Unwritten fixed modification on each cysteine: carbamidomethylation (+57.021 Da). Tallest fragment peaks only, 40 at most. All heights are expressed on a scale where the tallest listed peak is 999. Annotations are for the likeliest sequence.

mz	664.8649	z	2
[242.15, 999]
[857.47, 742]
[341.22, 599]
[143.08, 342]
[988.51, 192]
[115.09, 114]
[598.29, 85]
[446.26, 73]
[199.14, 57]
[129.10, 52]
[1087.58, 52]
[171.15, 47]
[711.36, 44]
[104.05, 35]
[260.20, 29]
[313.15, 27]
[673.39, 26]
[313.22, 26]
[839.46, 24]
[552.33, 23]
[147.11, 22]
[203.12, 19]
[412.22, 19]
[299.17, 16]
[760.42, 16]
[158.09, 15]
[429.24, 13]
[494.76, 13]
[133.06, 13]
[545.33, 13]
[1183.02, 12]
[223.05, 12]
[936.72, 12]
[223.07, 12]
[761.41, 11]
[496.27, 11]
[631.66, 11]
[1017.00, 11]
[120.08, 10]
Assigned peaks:
y1: 147.11
y2: 260.20
y4: 446.26
y5: 545.33
y7: 673.39
y8: 760.42
y9: 857.47
y9^2+: 429.24
y10: 988.51
y10^2+: 494.76
y11: 1087.58
b1: 143.08
b2: 242.15
b3: 341.22
y1-H2O: 129.10
y9-H2O: 839.46
a1: 115.09
a3: 313.22
internal-VV-CO: 171.15
internal-VV: 199.14
internal-PSGA: 313.15
internal-PSGAV: 412.22
immonium M: 104.05
Candidate sequences:
1. [Carbamyl]-VVVMPSGAVGEIK, 0.90
Formula: C58H101N15O18S; Cleavages seen: 10 of 12; Species: Nitrososphaera viennensis; Order taken from the database: G7-A8, G10-E11

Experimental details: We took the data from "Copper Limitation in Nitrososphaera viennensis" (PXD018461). Sample: Nitrososphaera viennensis EN76. Sample details: strain: EN76; material: cells; treatment: copper limitation (TETA chelator); time: 13 days; extract: TRIzol protein extract. Digestion of the proteins employed trypsin. The spectra were recorded on Q Exactive Plus. Where isotope peaks gave a fragment's charge, it was converted to its singly charged m/z.